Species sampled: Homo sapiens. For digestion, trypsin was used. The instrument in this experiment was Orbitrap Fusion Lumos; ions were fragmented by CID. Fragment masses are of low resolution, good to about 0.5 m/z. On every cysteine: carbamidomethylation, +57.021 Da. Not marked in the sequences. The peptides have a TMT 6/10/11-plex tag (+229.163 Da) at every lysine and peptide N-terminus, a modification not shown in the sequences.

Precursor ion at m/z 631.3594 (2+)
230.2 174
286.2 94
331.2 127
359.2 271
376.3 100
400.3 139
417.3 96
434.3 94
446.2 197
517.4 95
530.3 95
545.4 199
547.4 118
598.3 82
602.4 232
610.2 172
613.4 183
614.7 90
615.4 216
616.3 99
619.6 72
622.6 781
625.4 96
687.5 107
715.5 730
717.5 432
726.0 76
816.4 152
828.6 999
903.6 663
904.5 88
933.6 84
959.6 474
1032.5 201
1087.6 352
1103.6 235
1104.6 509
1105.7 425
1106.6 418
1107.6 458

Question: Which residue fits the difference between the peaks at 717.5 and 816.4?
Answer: The interval measures 98.9 and matches valine (V), residue mass 99.1.

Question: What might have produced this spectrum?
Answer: {"ESVGILMQR": "99%"}

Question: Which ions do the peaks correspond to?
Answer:
ion	m/z
y3	434.3
y4	547.4
y6	717.5
y7	816.4
y8	903.6
b1	359.2
b2	446.2
b3	545.4
b4	602.4
b5	715.5
b6	828.6
b7	959.6
b8	1087.6
y2-NH3	286.2
y3-NH3	417.3
y4-NH3	530.3
a1	331.2
a3	517.4
a5	687.5
p-H2O 2+	622.6
y8 isotope	904.5

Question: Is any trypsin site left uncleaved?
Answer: No missed cleavages.

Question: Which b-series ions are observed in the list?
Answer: b1, b2, b3, b4, b5, b6, b7 and b8.

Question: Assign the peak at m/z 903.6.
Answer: The peak at m/z 903.6 belongs to y8, i.e. the last 8 residues (SVGILMQR), charge 1+.

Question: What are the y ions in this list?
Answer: y3, y4, y6, y7 and y8.